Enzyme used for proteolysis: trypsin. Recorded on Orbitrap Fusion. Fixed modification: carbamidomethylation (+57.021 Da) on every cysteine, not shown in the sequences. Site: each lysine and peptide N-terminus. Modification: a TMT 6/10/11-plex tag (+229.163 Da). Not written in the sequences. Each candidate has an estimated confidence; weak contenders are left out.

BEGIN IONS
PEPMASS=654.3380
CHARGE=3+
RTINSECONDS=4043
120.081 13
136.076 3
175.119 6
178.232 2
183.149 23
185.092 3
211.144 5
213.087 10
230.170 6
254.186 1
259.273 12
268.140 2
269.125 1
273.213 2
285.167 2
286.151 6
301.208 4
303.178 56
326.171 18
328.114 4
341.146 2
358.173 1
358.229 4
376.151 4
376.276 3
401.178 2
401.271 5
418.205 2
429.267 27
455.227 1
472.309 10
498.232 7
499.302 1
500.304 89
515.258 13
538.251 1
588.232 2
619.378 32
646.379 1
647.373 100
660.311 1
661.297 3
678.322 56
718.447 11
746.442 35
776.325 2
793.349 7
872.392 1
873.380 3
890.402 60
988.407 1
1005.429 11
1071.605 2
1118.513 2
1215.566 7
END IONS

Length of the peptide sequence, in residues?
Peptide length = 16 residues.

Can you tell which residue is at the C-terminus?
R, arginine.

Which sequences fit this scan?
AGAAFVPIDPDYPDQR (99%)

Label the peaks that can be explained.
120.081 imm(F), 136.076 imm(Y), 175.119 y1, 183.149 internal-PI-CO, 185.092 internal-DP-CO, 211.144 internal-PI, 213.087 internal-DP, 230.170 tag ion, 273.213 a1, 285.167 y2-H2O, 286.151 y2-NH3, 301.208 b1, 303.178 y2, 326.171 internal-PID, 328.114 internal-DPD, 341.146 internal-PDQ, 358.229 b2, 376.151 internal-PDY, 401.178 y3-NH3, 401.271 a3, 418.205 y3, 429.267 b3, 472.309 a4, 498.232 y4-NH3, 500.304 b4, 515.258 y4, 538.251 internal-PIDPD, 588.232 internal-PDYPD, 619.378 a5, 647.373 b5, 660.311 y5-H2O, 661.297 y5-NH3, 678.322 y5, 718.447 a6, 746.442 b6, 776.325 y6-NH3, 793.349 y6, 872.392 y7-H2O, 873.380 y7-NH3, 890.402 y7, 988.407 y8-NH3, 1005.429 y8, 1071.605 b9, 1118.513 y9, 1215.566 y10

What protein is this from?
Surfactin synthase subunit 1 (srfAA, P27206), residues 2618 to 2633; number of other genes with the same peptide: 1.

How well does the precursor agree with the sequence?
m/z calculated: 654.3371. Resulting error: +1.4 ppm.

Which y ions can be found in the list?
y1, y2, y3, y4, y5, y6, y7, y8, y9 and y10.